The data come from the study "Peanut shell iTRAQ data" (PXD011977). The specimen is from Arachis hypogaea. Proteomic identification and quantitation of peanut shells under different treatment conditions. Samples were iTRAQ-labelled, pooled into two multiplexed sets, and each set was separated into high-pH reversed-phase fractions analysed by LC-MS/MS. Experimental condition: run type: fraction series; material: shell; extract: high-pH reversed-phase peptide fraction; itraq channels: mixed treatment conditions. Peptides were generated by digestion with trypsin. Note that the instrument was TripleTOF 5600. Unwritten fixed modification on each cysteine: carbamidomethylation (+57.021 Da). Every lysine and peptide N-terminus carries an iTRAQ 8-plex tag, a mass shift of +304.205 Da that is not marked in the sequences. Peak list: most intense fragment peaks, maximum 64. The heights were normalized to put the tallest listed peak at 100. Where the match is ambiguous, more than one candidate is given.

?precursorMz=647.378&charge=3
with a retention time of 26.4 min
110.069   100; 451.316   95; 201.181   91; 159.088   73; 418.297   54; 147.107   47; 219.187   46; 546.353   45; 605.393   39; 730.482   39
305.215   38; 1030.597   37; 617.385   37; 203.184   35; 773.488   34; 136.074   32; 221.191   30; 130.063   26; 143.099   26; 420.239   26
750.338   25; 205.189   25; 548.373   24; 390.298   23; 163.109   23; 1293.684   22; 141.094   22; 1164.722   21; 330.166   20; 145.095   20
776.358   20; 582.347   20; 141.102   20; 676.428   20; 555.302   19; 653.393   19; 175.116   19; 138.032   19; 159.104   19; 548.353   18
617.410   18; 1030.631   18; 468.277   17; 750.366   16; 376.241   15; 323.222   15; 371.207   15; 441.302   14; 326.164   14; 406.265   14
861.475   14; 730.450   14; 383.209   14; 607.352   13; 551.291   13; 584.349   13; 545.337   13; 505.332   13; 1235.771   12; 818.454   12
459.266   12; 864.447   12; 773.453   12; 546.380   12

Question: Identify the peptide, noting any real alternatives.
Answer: LQALWNHPAGPK
Conf.: high, 99%
Alternatives: none in contention

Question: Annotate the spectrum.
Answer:
imm(H): 110.069
intact tag: 305.215
ALW internal: 371.207
a1: 390.298
b1: 418.297
y1: 451.316
b2: 546.353
y2: 548.373
y3: 605.393
b3: 617.385
y4: 676.428
b4: 730.482
y5: 773.488
b6: 1030.597

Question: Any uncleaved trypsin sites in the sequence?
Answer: There are none.

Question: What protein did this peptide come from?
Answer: Mitochondrial pyruvate carrier (Ahy_A04g021146, A0A445DJE5), residues 6 to 17 (not unique: other genes encoding it, 1).